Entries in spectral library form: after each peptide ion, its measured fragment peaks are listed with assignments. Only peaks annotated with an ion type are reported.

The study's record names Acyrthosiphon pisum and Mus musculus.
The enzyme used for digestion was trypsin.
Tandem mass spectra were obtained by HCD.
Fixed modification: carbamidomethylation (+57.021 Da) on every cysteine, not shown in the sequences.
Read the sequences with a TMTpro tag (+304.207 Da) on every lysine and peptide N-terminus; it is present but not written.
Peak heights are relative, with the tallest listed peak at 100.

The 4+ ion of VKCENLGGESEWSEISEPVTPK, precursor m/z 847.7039
BEGIN PEAKS
1) 159.092:26 imm W
2) 169.133:18 int(PV-CO)
3) 197.128:17 int(PV)
4) 199.071:5 int(ES-H2O)
5) 201.123:4 int(IS)
6) 217.082:9 int(ES)
7) 274.690:11 y2 2+
8) 298.176:14 int(PVT)
9) 325.214:7 y3 2+
10) 404.283:5 b1
11) 423.275:9 y5 2+
12) 451.320:18 y1
13) 548.373:100 y2
14) 620.355:12 b5 2+
15) 649.421:32 y3
16) 676.896:22 b6 2+
17) 705.407:14 b7 2+
18) 733.918:10 b8 2+
19) 748.489:7 y4
20) 798.439:31 b9 2+
21) 832.950:7 b10-H2O 2+
22) 841.955:18 b10 2+
23) 845.541:46 y5
24) 897.471:14 b11-H2O 2+
25) 906.476:81 b11 2+
26) 999.516:16 b12 2+
27) 1034.027:11 b13-H2O 2+
28) 1043.032:12 b13 2+
29) 1061.617:4 y7
30) 1098.548:12 b14-H2O 2+
31) 1107.554:25 b14 2+
32) 1164.096:4 b15 2+
END PEAKS
How sure: 99%